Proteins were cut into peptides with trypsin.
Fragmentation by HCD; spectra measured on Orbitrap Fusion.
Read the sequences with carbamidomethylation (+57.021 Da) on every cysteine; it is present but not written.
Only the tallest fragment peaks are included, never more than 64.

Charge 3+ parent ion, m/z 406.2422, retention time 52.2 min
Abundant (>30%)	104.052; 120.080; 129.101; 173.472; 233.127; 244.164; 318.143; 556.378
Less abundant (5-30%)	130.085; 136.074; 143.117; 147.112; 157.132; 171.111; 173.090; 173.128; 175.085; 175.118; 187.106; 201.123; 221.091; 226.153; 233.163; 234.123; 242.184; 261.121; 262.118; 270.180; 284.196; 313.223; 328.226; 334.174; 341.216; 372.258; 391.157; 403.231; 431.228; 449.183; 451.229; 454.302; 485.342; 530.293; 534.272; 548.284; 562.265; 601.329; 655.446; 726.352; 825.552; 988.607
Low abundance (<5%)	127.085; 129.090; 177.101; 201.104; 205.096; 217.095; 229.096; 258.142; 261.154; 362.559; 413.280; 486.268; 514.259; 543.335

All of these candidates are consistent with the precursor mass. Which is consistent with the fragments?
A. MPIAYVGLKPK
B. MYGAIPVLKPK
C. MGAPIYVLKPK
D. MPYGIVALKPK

D; MPYGIVALKPK. Matching b and y ions: 6 for A, 5 for B, 5 for C and 13 for D.

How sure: secure
What each peak is:
M immonium: 104.052
y1-H2O: 129.101
y1-NH3: 130.085
Y immonium: 136.074
y1: 147.112
a2: 201.104
y2-H2O: 226.153
b2: 229.096
y2: 244.164
y5-NH3++: 270.180
internal IVA: 284.196
internal ALK: 313.223
internal PYG: 318.143
y6++: 328.226
internal YGI: 334.174
internal GIVA: 341.216
y10+++: 362.559
y3: 372.258
y8++: 413.280
internal PYGI: 431.228
b4: 449.183
y4: 485.342
internal PYGIV: 530.293
a5: 534.272
y10++: 543.335
y5: 556.378
b5: 562.265
internal PYGIVA: 601.329
y6: 655.446
y8: 825.552
y9: 988.607